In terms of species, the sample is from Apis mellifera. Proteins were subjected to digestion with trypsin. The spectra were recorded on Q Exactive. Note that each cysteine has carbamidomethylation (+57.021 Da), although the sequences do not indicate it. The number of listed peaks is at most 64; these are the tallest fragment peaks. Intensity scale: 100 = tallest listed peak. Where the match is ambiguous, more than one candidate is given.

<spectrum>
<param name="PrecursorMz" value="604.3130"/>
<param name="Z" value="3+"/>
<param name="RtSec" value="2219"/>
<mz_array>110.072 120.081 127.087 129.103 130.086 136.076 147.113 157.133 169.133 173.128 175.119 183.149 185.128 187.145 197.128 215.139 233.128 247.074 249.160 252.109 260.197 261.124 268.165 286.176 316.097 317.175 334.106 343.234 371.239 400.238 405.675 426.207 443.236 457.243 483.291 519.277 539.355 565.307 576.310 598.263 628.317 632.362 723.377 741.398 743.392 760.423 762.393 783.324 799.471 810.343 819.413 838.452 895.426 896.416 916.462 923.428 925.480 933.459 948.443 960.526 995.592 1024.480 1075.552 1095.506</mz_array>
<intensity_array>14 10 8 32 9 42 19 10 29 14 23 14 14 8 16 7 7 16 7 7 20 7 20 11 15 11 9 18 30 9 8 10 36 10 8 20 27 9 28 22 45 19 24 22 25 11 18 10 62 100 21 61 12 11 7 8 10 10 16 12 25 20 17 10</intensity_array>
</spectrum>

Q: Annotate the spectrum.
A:
175.119,y1
443.236,y4
628.317,y6
741.398,y7
838.452,y8
925.480,y9
252.109,b2
565.307,b5
723.377,b7
426.207,y4-NH3
268.165,int. PLG
110.072,immonium H
136.076,immonium Y

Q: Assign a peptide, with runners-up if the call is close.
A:
1) HNITVTGYSPLGQPGNR (confidence 99%)
Likely interfering peptide: MDSIQIGSDLK (2+, m/z 603.81): y1 147.113, b2 247.074, y2 260.197, b3 334.106, y5 519.277, y6 632.362, y7 760.423